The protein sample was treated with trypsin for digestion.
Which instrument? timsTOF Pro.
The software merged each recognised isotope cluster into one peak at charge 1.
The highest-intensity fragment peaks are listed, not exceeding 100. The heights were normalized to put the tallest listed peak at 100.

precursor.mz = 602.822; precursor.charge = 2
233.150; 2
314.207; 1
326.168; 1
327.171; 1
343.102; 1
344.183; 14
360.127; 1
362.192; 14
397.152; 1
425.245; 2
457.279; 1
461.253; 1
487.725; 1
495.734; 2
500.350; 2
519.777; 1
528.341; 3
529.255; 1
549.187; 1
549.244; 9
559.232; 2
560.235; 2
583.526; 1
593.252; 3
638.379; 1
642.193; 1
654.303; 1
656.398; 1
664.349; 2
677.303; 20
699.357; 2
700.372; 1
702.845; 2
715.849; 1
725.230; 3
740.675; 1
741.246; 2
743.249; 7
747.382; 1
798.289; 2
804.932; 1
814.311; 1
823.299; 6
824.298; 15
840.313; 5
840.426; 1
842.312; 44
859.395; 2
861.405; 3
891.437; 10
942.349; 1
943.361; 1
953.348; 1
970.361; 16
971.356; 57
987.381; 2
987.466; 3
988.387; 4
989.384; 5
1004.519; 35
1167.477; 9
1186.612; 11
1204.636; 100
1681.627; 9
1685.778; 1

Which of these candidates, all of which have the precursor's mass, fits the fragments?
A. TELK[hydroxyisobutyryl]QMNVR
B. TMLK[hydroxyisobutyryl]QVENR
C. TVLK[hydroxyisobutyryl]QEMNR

The peptide is TVLK[hydroxyisobutyryl]QEMNR (C). b and y ions matched in the spectrum: 1 for A, 0 for B and 7 for C.

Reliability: 90%
Interpreted peaks:
1204.636 → p
1004.519 → y7
677.303 → y5
891.437 → y6
549.244 → y4
528.341 → b4
314.207 → b3
656.398 → b5